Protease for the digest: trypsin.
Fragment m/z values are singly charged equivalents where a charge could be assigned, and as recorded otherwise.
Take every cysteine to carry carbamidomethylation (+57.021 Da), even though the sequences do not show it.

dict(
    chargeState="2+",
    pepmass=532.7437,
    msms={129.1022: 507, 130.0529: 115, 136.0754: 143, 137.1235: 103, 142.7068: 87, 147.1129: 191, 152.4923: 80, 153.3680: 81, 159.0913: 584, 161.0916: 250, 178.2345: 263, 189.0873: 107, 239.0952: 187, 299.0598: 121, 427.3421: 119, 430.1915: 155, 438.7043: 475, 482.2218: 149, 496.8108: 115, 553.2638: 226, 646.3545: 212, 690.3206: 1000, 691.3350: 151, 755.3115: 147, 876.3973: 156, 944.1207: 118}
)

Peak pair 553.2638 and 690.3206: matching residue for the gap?
The separation is 137.0568, consistent with histidine (H) at residue mass 137.0589.

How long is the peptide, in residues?
Residues: 8.

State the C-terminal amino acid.
Lysine (K)

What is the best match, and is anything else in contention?
TSWHDQYK 99%

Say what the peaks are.
690.3206 y5, 159.0913 immonium W, 129.1022 y1-H2O, 438.7043 y6(2+), 161.0916 a2, 553.2638 y4, 147.1129 y1, 876.3973 y6, 430.1915 y6-NH3(2+), 482.2218 y7(2+), 755.3115 b6, 136.0754 immonium Y, 189.0873 b2

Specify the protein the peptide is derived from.
RNA-binding motif protein, X-linked 2 (LOC113500693, A0A7E5W9Q5, Trichoplusia ni), residues 24 to 31.